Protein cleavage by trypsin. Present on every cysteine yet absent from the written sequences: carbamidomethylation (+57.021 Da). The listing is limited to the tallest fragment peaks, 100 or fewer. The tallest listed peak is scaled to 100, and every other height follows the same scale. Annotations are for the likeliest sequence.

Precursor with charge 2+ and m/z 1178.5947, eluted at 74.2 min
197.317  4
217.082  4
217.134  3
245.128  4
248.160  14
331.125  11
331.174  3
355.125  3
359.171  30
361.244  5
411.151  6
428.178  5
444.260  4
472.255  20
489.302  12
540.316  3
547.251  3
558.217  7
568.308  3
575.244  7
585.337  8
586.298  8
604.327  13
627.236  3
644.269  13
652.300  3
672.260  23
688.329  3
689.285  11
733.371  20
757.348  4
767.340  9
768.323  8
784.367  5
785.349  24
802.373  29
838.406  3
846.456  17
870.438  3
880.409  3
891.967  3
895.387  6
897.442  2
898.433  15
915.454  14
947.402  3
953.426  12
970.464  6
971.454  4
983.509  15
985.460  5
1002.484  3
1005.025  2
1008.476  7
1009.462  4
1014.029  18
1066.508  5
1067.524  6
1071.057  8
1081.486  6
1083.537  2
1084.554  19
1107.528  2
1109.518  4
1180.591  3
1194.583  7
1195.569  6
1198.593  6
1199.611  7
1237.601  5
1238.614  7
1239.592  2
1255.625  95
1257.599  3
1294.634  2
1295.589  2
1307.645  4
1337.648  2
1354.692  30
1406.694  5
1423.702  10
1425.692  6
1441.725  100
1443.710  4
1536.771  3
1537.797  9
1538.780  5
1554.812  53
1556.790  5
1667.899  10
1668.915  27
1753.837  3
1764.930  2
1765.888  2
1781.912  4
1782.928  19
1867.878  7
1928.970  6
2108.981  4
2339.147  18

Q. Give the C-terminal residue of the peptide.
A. It is lysine (K).

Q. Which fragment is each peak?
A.
217.082  b_2
217.134  internal-PF-CO
245.128  internal-PF
248.160  y_2
331.125  b_3
359.171  internal-NPF
361.244  y_3
411.151  b_4-NH3
428.178  b_4
472.255  internal-PFNL
489.302  y_4
547.251  a_5
558.217  b_5-NH3
575.244  b_5
585.337  internal-PFNLL
604.327  y_5
672.260  b_6-NH3
689.285  b_6
733.371  y_6
784.367  b_7-H2O
785.349  b_7-NH3
802.373  b_7
846.456  y_7
897.442  b_8-H2O
898.433  b_8-NH3
915.454  b_8
983.509  y_8
985.460  b_9-NH3
1002.484  b_9
1005.025  y_18-NH3^2+
1067.524  y_9-NH3
1083.537  b_10-H2O
1084.554  y_9
1180.591  y_10-H2O
1198.593  y_10
1237.601  y_11-H2O
1238.614  y_11-H2O iso1
1255.625  y_11
1354.692  y_12
1423.702  y_13-H2O
1441.725  y_13
1537.797  y_14-NH3
1554.812  y_14
1667.899  y_15
1867.878  b_17

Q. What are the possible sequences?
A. TDNPFNLLSVGNTHLEDQITK
Confidence: 99%
Alternative assignments: -